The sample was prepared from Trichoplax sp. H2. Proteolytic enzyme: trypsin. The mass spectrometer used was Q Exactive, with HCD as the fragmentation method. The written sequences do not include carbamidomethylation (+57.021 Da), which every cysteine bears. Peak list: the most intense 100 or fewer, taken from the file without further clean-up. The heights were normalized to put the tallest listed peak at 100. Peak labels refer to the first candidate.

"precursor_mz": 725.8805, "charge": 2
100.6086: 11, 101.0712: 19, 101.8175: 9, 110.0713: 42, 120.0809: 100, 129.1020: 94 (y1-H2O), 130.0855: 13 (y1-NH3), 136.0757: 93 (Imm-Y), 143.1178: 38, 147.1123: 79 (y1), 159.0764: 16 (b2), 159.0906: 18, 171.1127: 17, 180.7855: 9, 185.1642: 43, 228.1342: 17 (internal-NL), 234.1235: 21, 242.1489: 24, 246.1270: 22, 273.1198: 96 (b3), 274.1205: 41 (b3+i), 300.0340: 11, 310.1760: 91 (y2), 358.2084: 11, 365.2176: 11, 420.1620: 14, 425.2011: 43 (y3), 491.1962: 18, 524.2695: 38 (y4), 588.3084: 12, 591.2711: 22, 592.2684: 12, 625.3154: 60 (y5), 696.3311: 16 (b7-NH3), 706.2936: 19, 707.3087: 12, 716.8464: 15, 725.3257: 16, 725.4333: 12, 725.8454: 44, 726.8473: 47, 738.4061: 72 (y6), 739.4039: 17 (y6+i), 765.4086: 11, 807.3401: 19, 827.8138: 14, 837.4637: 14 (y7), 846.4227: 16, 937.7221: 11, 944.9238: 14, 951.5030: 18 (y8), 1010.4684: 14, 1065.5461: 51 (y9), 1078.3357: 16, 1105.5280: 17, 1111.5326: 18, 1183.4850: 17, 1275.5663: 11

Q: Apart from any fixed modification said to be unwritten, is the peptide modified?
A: No, there is none to report.

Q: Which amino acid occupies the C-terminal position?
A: K (lysine).

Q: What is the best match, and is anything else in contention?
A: TGNLNNVLTVDYK (prob. 99%)

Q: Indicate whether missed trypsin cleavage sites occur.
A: None.

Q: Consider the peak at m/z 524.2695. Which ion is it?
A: The identity of the m/z 524.2695 peak is y4: the last 4 residues (VDYK), charge 1+.

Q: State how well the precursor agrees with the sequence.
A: Theoretical m/z = 725.8805, thus error = +0.1 ppm.